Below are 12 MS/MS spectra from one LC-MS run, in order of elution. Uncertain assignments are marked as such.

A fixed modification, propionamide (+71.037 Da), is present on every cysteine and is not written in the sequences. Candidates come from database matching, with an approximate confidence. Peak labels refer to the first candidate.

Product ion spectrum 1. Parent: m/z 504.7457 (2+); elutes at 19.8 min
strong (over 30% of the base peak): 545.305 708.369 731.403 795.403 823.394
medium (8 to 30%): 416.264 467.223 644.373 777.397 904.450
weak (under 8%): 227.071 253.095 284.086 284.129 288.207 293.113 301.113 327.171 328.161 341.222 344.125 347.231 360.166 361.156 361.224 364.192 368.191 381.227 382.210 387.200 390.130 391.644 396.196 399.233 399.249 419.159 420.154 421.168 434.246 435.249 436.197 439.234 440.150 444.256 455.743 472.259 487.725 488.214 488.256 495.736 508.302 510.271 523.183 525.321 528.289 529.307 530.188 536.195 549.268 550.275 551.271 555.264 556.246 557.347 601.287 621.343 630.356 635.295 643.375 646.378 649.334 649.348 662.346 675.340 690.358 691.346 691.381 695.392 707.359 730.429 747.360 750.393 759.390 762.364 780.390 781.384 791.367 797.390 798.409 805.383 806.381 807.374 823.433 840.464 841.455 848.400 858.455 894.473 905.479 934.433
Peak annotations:
288.207 → y2 +LR
416.264 → y3 +Q
545.305 → y4 +E
708.369 → y5 +Y
823.394 → y6 +D
301.113 → b3 +GQD
399.233 → y3-NH3
690.358 → y5-H2O
691.346 → y5-NH3
805.383 → y6-H2O
806.381 → y6-NH3
934.433 → y7-NH3
467.223 → y7-H2O++
284.086 → b3-NH3
495.736 → parent-H2O++
293.113 → int. YE
Best hit: GQDYEQLR
Reliability: 0.99
Mods: none; Molecular formula: C42H65N13O16; Bond coverage: 5 of 7; Protein match: Calpain-1 catalytic subunit (CAPN1, P07384); Location: 39-46; Order not fixed by the main ion series: G1-Q2, L7-R8

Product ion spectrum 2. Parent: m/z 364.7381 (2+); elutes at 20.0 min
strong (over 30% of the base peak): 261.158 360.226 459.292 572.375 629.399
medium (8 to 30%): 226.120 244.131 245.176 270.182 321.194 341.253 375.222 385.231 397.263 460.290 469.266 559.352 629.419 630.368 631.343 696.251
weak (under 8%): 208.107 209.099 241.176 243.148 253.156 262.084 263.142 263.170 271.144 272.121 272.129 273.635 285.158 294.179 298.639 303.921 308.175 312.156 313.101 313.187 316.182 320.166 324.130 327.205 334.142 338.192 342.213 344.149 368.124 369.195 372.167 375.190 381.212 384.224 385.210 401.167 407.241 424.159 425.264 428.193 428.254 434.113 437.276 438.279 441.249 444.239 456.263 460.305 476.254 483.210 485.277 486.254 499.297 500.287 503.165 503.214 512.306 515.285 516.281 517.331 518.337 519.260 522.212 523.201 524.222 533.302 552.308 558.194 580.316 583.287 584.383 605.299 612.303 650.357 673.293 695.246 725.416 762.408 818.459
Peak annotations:
261.158 → y2 +NK
360.226 → y3 +V
459.292 → y4 +V
572.375 → y5 +I
629.399 → y6 +G
270.182 → b3 +VGI
243.148 → y2-H2O
244.131 → y2-NH3
342.213 → y3-H2O
313.187 → int. VVN
Best hit: VGIVVNK
Reliability: 0.98
Mods: none; Molecular formula: C33H61N9O9; Bond coverage: 5 of 6; Protein match: Large ribosomal subunit protein eL21 (RPL21, P46778); Location: 72-78; Order not fixed by the main ion series: N6-K7

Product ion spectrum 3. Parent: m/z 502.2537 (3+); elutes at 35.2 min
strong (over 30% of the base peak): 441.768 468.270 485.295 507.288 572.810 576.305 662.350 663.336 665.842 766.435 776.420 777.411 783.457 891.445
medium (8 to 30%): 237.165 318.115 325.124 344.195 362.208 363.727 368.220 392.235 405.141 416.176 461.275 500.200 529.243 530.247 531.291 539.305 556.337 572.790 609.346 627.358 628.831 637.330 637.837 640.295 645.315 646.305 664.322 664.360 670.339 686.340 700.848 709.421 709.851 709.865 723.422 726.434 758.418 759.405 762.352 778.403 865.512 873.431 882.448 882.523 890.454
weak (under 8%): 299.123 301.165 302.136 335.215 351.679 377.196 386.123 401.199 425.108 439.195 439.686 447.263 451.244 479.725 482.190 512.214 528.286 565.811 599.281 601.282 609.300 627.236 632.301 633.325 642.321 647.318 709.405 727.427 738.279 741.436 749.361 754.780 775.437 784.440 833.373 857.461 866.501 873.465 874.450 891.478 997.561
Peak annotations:
485.295 → y4
556.337 → y5 +A
335.215 → y6++ +L
726.434 → y7 +G
363.727 → y7++
783.457 → y8 +G
392.235 → y8++
882.523 → y9 +V
441.768 → y9++
507.288 → y10++ +M
572.810 → y11++ +M
637.330 → y12++ +E
665.842 → y13++ +G
468.270 → y4-NH3
539.305 → y5-NH3
709.405 → y7-NH3
766.435 → y8-NH3
865.512 → y9-NH3
700.848 → y14-NH3++
318.115 → int. GEM
Best hit: SSGEMMVGGLAPGRR
Reliability: 0.99
Mods: none; Molecular formula: C60H105N21O20S2; Bond coverage: 10 of 14; Protein match: Glial fibrillary acidic protein (GFAP, P14136); Location: 16-30; Order not fixed by the main ion series: P12-R15

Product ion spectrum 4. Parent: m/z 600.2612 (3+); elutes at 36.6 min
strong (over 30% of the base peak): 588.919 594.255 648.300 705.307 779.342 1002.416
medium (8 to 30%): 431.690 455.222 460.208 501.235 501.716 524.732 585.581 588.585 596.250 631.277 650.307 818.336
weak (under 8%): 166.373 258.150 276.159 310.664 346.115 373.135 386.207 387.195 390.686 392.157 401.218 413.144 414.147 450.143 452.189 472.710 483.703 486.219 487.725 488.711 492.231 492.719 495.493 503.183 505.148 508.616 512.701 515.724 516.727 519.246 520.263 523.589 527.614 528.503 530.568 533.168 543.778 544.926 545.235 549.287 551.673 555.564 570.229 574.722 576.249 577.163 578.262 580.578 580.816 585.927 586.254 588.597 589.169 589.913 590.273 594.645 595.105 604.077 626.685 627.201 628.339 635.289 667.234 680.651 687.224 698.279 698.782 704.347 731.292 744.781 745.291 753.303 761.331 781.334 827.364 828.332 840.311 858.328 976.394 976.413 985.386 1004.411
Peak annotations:
276.159 → y2 +EK
519.246 → y4 +NE
590.273 → y5 +A
705.307 → y6 +D
576.249 → y10++
386.207 → b3 +KQE
501.235 → b4 +D
648.300 → b5 +F
779.342 → b6 +M
431.690 → b7++ +T(-h2o)
258.150 → y2-H2O
387.195 → y3-H2O
818.336 → y7-H2O
1002.416 → y9-H2O
501.716 → y9-H2O++
698.279 → y12-H2O++
698.782 → y12-NH3++
631.277 → b5-NH3
761.331 → b6-H2O
596.250 → b10-H2O++
753.303 → b13-H2O++
594.255 → parent-H2O+++
373.135 → int. QED
Best hit: KQEDFMT(-h2o)TMDANEEK
Reliability: 0.40
Could also be: KQEDFMTT(-h2o)MDANEEK, probability 0.20; none of these, probability 0.40
The peaks do not settle the modification site.

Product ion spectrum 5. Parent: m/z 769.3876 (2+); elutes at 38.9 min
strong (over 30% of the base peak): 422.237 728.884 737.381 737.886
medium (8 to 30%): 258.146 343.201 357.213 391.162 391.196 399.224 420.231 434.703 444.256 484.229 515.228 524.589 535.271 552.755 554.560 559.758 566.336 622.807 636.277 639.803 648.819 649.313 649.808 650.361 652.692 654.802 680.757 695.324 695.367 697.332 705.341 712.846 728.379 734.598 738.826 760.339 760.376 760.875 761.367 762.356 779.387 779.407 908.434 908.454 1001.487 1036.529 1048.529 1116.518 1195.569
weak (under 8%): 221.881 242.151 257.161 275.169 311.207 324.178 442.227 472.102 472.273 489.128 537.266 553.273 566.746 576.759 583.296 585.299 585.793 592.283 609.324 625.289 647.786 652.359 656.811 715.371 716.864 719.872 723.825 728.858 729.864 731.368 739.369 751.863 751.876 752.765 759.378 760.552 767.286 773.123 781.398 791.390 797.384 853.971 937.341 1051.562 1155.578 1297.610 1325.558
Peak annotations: no ion series assigned
Best hit: none found

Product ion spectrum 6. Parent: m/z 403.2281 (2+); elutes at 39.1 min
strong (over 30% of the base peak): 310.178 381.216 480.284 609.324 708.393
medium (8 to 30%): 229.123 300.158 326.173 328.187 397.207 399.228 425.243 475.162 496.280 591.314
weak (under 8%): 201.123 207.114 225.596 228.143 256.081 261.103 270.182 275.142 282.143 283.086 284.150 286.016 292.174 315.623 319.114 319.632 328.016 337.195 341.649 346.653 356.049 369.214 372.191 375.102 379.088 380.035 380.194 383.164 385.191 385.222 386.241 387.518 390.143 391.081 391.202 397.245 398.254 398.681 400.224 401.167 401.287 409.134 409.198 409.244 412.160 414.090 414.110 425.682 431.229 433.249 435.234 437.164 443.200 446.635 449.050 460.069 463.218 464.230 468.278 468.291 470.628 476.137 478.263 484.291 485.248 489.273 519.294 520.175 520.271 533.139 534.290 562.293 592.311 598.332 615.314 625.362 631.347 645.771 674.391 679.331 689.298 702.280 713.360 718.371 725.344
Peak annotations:
310.178 → y2 +YK
381.216 → y3 +A
480.284 → y4 +V
609.324 → y5 +E
708.393 → y6 +V
326.173 → b3 +PVE
425.243 → b4 +V
496.280 → b5 +A
591.314 → y5-H2O
397.245 → a4
300.158 → int. EVA
328.187 → int. VEV
399.228 → int. VEVA
463.218 → int. EVAY
Best hit: PVEVAYK
Reliability: 0.95
Mods: none; Molecular formula: C38H60N8O11; Bond coverage: 5 of 6; Protein match: Plectin (PLEC, Q15149); Location: 4199-4205; Order not fixed by the main ion series: Y6-K7

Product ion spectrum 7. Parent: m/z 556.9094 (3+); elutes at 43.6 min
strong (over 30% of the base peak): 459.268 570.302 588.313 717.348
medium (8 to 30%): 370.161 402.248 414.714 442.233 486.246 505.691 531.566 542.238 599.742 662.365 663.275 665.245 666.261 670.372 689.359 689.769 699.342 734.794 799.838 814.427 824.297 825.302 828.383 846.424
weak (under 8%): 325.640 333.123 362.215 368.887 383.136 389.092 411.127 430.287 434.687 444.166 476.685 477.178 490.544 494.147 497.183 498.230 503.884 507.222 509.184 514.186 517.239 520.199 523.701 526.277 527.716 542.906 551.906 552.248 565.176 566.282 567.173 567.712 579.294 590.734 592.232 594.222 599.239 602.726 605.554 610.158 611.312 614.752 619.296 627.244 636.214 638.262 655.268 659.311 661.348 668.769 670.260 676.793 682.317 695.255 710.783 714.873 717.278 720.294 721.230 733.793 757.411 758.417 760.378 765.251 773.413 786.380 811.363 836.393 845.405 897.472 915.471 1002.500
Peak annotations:
402.248 → y3 +LNR
459.268 → y4 +G
588.313 → y5 +E
717.348 → y6 +E
845.405 → y7 +Q
514.186 → y8++ +E(fe)
442.233 → b4
824.297 → b7 +SIE(fe)
570.302 → y5-H2O
699.342 → y6-H2O
828.383 → y7-NH3
733.793 → y12-H2O++
Best hit: AIEQSIEQEEGLNR with an iron(III) ion in place of three protons (+52.911 Da); the site is not settled
Reliability: 0.90
Protein match: Syntaxin-1B (STX1B, P61266); Location: 94-107

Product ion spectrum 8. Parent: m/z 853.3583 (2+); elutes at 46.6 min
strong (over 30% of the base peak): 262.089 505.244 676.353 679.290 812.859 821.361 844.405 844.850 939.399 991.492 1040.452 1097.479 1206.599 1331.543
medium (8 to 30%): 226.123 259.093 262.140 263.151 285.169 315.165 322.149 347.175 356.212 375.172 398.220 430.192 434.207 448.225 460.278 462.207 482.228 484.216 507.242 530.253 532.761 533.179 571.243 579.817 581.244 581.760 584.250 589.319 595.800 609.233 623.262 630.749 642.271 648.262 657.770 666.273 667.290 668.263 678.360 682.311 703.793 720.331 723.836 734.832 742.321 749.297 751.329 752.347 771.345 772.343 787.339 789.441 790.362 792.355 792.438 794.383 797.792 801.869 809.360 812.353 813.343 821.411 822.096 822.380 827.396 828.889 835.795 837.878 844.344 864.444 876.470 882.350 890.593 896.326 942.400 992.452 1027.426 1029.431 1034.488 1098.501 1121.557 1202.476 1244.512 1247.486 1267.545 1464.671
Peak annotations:
262.140 → y2 +DK
448.225 → y3 +W
505.244 → y4 +G
679.290 → y5 +C
792.355 → y6 +I
1244.512 → y10
1331.543 → y11 +S
666.273 → y11++
751.329 → y13++ +GL
262.089 → b3 +GM(ox)G
375.172 → b4 +L
462.207 → b5 +S
1027.426 → b10
657.770 → y11-NH3++
742.321 → y13-H2O++
896.326 → b9-H2O
347.175 → a4
434.207 → a5
821.361 → parent-CH4SO++
844.344 → parent-H2O++
844.850 → parent-NH3++
533.179 → int. CGWD
Best hit: GM(ox)GLSM(diox)GTMICGWDK
Reliability: 0.50
Could also be: GM(ox)GLSMGTM(diox)ICGWDK, probability 0.35; none of these, probability 0.15
The peaks do not settle the modification site.
Protein match: Proteasome subunit beta type-5 (PSMB5, P28074); Location: 151-165

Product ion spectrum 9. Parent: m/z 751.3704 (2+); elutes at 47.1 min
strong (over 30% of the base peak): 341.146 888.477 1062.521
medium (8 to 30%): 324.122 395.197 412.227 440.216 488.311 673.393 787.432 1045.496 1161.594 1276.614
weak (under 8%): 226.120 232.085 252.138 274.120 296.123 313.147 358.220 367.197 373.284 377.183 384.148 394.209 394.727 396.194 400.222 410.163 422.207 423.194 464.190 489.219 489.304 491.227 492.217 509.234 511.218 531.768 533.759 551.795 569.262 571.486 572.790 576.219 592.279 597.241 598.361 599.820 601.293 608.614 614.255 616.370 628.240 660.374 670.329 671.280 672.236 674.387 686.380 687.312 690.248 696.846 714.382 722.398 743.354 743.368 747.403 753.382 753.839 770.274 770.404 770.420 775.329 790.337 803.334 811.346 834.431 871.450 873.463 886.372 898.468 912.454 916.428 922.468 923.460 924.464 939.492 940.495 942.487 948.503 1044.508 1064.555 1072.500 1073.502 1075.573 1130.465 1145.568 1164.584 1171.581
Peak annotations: no ion series assigned
Best hit: no peptide assigned

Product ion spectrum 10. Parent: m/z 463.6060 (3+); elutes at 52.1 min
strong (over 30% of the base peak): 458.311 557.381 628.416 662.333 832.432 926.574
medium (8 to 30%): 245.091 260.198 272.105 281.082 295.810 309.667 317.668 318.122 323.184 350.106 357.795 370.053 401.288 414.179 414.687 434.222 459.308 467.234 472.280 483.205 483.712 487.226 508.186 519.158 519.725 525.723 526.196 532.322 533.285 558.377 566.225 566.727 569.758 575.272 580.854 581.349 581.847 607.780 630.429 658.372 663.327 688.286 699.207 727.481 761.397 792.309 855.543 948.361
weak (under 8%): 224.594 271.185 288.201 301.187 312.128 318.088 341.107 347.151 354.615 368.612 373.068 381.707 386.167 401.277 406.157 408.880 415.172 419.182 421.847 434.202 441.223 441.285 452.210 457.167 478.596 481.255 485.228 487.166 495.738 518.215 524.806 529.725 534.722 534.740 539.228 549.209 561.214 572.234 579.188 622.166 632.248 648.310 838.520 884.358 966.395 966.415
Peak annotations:
288.201 → y2 +LR
401.288 → y3 +I
458.311 → y4 +G
557.381 → y5 +V
628.416 → y6 +A
727.481 → y7 +V
855.543 → y8 +Q
926.574 → y9 +A
532.322 → y10++ +H
580.854 → y11++ +P
662.333 → b6
761.397 → b7 +V
832.432 → b8 +A
441.285 → y4-NH3
838.520 → y8-NH3
533.285 → int. PHAQV
Best hit: LDPHAQVAVGILR
Reliability: 0.99
Mods: none; Molecular formula: C62H105N19O17; Bond coverage: 10 of 12; Protein match: Glycogen debranching enzyme (AGL, P35573); Location: 852-864; Order not fixed by the main ion series: L1-D2, L12-R13

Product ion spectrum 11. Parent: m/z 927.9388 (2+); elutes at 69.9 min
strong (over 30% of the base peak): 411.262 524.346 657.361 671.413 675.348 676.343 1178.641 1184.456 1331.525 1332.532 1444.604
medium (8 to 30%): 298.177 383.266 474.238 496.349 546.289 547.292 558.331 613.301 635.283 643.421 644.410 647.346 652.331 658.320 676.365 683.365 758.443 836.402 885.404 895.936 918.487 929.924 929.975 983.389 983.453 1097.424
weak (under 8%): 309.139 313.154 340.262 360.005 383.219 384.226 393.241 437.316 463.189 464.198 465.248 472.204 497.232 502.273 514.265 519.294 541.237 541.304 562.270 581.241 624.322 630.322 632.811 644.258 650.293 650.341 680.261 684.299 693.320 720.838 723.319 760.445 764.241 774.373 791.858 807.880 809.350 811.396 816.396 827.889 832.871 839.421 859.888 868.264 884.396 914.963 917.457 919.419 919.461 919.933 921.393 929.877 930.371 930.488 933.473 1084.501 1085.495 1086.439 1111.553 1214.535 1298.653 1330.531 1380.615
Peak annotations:
546.289 → y5
693.320 → y6 +M(ox)
1097.424 → y9 +DCD
1184.456 → y10 +S
1331.525 → y11 +F
1444.604 → y12 +I
298.177 → b3 +SPL
411.262 → b4 +I
524.346 → b5 +I
671.413 → b6 +F
758.443 → b7 +S
1380.615 → y12-CH4SO
383.266 → a4
496.349 → a5
643.421 → a6
895.936 → parent-CH4SO++
919.419 → parent-NH3++
340.262 → int. LII
437.316 → int. PLII
1332.532 → y11 isotope
Best hit: SPLIIFSDCDM(ox)NN(deam)AVK
Reliability: 0.45
Could also be: SPLIIFSDCDM(ox)N(deam)NAVK, probability 0.40; none of these, probability 0.15
The peaks do not settle the modification site.
Protein match: 4-trimethylaminobutyraldehyde dehydrogenase (ALDH9A1, P49189); Location: 259-274

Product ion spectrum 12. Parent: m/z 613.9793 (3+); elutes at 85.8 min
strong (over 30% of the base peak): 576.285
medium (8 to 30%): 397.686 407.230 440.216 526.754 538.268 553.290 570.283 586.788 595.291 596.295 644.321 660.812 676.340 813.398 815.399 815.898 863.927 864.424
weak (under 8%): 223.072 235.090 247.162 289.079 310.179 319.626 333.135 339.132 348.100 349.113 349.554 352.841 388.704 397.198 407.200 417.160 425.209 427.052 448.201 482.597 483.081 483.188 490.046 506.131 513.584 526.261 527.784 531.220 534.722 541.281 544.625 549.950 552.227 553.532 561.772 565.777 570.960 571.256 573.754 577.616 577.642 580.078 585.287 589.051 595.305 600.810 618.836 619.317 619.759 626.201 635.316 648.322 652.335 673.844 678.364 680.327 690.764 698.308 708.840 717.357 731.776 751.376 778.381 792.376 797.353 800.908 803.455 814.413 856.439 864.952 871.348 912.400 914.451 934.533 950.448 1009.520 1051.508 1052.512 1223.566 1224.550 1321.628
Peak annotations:
310.179 → y2 +YK
407.230 → y3 +P
538.268 → y4 +M
813.398 → y6 +FQ
407.200 → y6++
950.448 → y7 +H
1051.508 → y8 +T
526.261 → y8++
644.321 → y10++ +VH
815.399 → y14++
863.927 → y15++ +P
576.285 → y15+++
717.357 → b13++
635.316 → y10-H2O++
778.381 → y13-NH3++
1009.520 → b10-H2O
708.840 → b13-NH3++
440.216 → int. PGGID
815.898 → y14++ isotope
864.424 → y15++ isotope
1052.512 → y8 isotope
Best hit: IPGGIDVHTHFQMPYK
Reliability: 0.99
Mods: none; Molecular formula: C85H126N22O22S; Bond coverage: 9 of 15; Protein match: Dihydropyrimidinase-related protein 3 (DPYSL3, Q14195); Location: 66-81; Order not fixed by the main ion series: G3-D6, V7-H8, F11-Q12, Y15-K16

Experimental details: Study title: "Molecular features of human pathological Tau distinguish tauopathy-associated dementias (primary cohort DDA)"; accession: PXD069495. The sample under study is from Homo sapiens. Recorded for this sample: material: cerebral cortex; clinical group: Alzheimer disease; extract: sarkosyl-insoluble fraction. Proteolytic enzyme: trypsin. Instrument of acquisition: timsTOF Pro.